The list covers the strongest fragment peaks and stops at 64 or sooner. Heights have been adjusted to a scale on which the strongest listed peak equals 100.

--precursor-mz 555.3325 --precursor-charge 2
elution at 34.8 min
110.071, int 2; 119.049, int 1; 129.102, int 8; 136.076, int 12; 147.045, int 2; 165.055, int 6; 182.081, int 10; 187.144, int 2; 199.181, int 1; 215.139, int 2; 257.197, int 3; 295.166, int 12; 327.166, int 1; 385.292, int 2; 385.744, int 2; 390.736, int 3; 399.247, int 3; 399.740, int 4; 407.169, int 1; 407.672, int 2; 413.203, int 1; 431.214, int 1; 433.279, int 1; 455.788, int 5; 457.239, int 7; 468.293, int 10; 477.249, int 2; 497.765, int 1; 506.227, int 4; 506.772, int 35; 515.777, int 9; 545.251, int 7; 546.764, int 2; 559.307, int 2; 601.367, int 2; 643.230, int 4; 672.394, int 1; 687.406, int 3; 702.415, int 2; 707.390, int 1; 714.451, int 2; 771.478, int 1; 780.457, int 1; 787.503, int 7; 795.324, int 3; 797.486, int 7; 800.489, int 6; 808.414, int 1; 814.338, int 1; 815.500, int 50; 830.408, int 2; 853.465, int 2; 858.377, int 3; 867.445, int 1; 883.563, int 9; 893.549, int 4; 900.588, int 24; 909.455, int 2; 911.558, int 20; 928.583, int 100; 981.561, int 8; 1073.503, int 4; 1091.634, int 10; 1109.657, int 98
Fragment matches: 182.081 y1, 295.166 y2, 853.465 y7, 981.561 y8, 257.197 b2, 385.292 b3, 601.367 b5, 702.415 b6, 815.500 b7, 928.583 b8, 797.486 b7-H2O, 399.247 b7-H2O++, 399.740 b7-NH3++, 911.558 b8-NH3, 455.788 b8-H2O++, 787.503 a7, 900.588 a8, 1109.657 precursor, 187.144 internal-TL-CO, 215.139 internal-TL, 431.214 internal-TDTL, 136.076 immonium Y
What it could be:
1) KKKTDTLLY	99%
Mass error: +1.1 ppm
Backbone bonds with an ion: 7 of 8
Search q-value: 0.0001
Taxon: Homo sapiens

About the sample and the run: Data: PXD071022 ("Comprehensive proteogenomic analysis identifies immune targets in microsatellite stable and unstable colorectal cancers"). The sample is from Homo sapiens. Conditions of this sample: material: primary tumor tissue (colon); clinical group: colorectal adenocarcinoma; extract: HLA class I peptides (W6/32 immunoprecipitation). No protease was added before measurement. MS instrument: Orbitrap Ascend.